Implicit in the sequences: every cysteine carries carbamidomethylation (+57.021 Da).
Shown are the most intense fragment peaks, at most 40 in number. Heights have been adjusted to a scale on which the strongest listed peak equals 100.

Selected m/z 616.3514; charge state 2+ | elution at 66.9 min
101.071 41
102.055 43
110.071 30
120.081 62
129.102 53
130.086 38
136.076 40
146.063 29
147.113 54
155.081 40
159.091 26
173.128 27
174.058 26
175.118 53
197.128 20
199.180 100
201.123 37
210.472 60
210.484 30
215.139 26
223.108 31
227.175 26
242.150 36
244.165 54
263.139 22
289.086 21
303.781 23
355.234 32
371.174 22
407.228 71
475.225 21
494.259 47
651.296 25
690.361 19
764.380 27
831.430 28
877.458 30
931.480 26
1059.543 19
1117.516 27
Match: LIQLLDEYPK - 0.99
Modified residues: none
Chemical formula: C58H94N12O17
Theoretical neutral mass: 1230.6860 Da
Mass error: +1.8 ppm
Intensity explained: 47%
Bond coverage: 7 of 9
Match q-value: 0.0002
From protein: 60S acidic ribosomal protein P0 (LOC116299765, A0A6P8IEL0)
Residues the ladder does not order: D6-E7
Fragment annotation:
101.071 41 immonium Q
102.055 43 immonium E
110.071 30 unassigned
120.081 62 unassigned
129.102 53 y1-H2O
130.086 38 y1-NH3
136.076 40 immonium Y
146.063 29 unassigned
147.113 54 y1
155.081 40 unassigned
159.091 26 unassigned
173.128 27 unassigned
174.058 26 unassigned
175.118 53 unassigned
197.128 20 unassigned
199.180 100 a2
201.123 37 unassigned
210.472 60 unassigned
210.484 30 unassigned
215.139 26 unassigned
223.108 31 unassigned
227.175 26 b2
242.150 36 unassigned
244.165 54 y2
263.139 22 unassigned
289.086 21 unassigned
303.781 23 unassigned
355.234 32 b3
371.174 22 unassigned
407.228 71 y3
475.225 21 unassigned
494.259 47 y8-H2O^2+
651.296 25 y5
690.361 19 unassigned
764.380 27 y6
831.430 28 unassigned
877.458 30 y7
931.480 26 unassigned
1059.543 19 unassigned
1117.516 27 unassigned

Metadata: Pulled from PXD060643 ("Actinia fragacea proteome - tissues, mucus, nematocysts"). Sample species: Actinia fragacea. Sample conditions: material: nematocysts; extract: SDT buffer protein extract, trypsin digest. Proteins were proteolysed with trypsin. These spectra were measured on Q Exactive HF.